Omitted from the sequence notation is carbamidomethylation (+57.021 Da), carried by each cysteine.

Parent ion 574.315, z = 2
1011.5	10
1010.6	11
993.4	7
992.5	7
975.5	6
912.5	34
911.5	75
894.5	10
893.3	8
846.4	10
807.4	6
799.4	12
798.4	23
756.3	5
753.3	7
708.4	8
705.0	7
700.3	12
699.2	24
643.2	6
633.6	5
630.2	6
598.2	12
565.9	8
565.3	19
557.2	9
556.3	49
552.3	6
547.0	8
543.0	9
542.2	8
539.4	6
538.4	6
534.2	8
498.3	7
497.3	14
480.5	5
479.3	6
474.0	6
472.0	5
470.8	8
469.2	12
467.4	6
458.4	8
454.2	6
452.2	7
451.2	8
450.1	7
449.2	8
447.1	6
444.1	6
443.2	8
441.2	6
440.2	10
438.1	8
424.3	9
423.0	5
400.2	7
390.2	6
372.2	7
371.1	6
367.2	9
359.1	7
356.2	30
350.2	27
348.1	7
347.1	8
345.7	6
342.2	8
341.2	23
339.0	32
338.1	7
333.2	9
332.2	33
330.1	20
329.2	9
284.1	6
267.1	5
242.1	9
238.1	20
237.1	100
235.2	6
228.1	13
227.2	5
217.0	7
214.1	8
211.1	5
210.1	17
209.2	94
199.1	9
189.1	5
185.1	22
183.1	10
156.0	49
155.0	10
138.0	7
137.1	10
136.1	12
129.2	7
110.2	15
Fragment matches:
  156.0 y1
  284.1 y2
  341.2 y3
  440.2 y4
  497.3 y5
  598.2 y6
  699.2 y7
  798.4 y8
  911.5 y9
  1010.6 y10
  237.1 b2
  350.2 b3
  708.4 b7
  807.4 b8
  267.1 y2-NH3
  479.3 y5-H2O
  894.5 y9-NH3
  332.2 b3-H2O
  846.4 b9-H2O
  975.5 b10-NH3
  209.2 a2
  565.3 prec-H2O++
  700.3 y7 iso1
  799.4 y8 iso1
  912.5 y9 iso1
Best match: HVIVTTGVGQH, 0.99
Modifications: none
Calculated monoisotopic mass: 1146.6146 Da
Intensity explained: 47%
Measured neutral mass: 1146.615 Da
Order not shown by the fragments: none

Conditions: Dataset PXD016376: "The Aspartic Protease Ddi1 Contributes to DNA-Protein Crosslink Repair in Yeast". The sample was obtained from Saccharomyces cerevisiae. The sample: material: chromatin fraction. Proteins were digested with trypsin. Tandem mass spectra were obtained on Orbitrap Fusion by means of HCD fragmentation. Low-resolution MS/MS; allow 0.5 m/z on fragment masses.